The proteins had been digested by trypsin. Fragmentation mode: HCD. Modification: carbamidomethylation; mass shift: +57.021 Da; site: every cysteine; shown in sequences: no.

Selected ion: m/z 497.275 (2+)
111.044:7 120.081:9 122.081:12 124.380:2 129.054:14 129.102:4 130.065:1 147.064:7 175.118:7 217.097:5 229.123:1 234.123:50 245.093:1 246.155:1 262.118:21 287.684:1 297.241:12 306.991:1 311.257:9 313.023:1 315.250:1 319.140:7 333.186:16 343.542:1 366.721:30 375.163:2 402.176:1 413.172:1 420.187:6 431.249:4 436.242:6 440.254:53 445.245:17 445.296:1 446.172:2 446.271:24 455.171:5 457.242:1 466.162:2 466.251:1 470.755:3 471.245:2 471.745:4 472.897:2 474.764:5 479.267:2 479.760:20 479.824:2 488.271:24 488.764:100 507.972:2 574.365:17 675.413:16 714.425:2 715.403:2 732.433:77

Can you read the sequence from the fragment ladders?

The precursor appears at m/z 497.275 with charge 2+; its neutral mass is 992.535 Da.

y ions in order from the C-terminus, measured from water plus a proton (19.018):
y1 175.118: +156.100 = R
y2 246.155: +71.037 = A
y3 333.186: +87.031 = S
y4 446.271: +113.085 = L/I
y5 574.365: +128.094 = K
y6 675.413: +101.048 = T
y7 732.433: +57.020 = G
Interval from the last y ion to the full peptide (MH+): 261.11 = perhaps F + N (order unknown)

b ions, from the N-terminus, starting at a proton (1.007):
b2 262.118: +261.111 = perhaps F + N (order unknown)
b3 319.140: +57.022 = G
b4 420.187: +101.047 = T

Reading, N- to C-terminus: <261.111>GTKLSAR (unresolved stretches are given as masses). L stands for leucine or isoleucine, which have the same mass.

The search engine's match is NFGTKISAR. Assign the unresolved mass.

261.111 = NF (calculated 261.111)
The whole peptide comes to 992.540 Da, against 992.535 measured.

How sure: 99%
Labelled peaks: imm F at 120.081, y1 at 175.118, a2 at 234.123, b2-NH3 at 245.093, y2 at 246.155, b2 at 262.118, y5 2+ at 287.684, b3 at 319.140, y3 at 333.186, y7 2+ at 366.721, b4-H2O at 402.176, b4 at 420.187, y8-H2O 2+ at 431.249, y8 2+ at 440.254, y4 at 446.271, p-H2O 2+ at 488.271, p-NH3 2+ at 488.764, y5 at 574.365, y6 at 675.413, y7-H2O at 714.425, y7-NH3 at 715.403, y7 at 732.433